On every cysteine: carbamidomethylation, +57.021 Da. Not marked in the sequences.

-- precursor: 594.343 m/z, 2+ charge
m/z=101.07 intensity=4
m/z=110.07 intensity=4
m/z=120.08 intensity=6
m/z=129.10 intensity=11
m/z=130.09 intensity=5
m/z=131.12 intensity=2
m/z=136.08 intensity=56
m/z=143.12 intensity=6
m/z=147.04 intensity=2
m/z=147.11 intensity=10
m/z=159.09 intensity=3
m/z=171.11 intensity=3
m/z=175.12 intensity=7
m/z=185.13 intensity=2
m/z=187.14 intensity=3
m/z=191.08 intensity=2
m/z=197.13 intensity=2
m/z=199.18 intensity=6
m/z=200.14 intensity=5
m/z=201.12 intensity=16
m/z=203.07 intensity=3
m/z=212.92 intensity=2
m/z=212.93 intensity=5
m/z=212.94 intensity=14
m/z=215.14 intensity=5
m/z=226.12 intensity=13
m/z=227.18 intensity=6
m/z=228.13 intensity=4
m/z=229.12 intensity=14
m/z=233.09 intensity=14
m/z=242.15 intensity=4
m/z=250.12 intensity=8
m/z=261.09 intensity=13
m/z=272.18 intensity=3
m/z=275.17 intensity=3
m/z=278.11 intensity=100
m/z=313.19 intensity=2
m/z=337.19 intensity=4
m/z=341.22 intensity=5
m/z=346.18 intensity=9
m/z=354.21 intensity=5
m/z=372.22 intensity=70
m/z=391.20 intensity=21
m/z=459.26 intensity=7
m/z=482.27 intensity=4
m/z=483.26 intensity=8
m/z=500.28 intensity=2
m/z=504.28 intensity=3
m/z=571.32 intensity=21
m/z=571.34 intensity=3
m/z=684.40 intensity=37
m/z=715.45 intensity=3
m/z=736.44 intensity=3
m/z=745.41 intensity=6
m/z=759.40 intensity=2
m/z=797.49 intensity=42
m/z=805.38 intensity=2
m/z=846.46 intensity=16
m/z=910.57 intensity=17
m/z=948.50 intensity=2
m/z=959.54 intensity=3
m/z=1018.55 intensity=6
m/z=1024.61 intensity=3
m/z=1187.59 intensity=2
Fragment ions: y1 +K (147.11); y2 +Q (275.17); y3 +P (372.22); y4 +Q (500.28); y5 +A (571.32); y6 +L (684.40); y7 +L (797.49); y8 +I (910.57); y9 +N (1024.61); b2 +YN (278.11); b3 +I (391.20); b4 +L (504.28); y1-H2O (129.10); y1-NH3 (130.09); y3-H2O (354.21); y4-H2O (482.27); y4-NH3 (483.26); b2-NH3 (261.09); a2 (250.12); int LA (185.13); int IL-CO (199.18); int NI-CO (200.14); int QP (226.12); int IL (227.18); int NI (228.13); int LAQ (313.19); int NIL (341.22); Imm-Q (101.07); Imm-Y (136.08)
Peptide: YNILLAQPQK [99%]
Theoretical neutral mass: 1186.6710 Da | Matched intensity: 72%

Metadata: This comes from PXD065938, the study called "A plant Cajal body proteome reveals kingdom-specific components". Biological source: Nicotiana benthamiana. Sample details: material: leaf; extract: streptavidin-enriched biotinylated proteins; treatment: biotin labelling; method: Q Exactive HF, top7; pooled peak list. Digested with trypsin. Charge deconvolution was applied to those fragments whose charge was readable.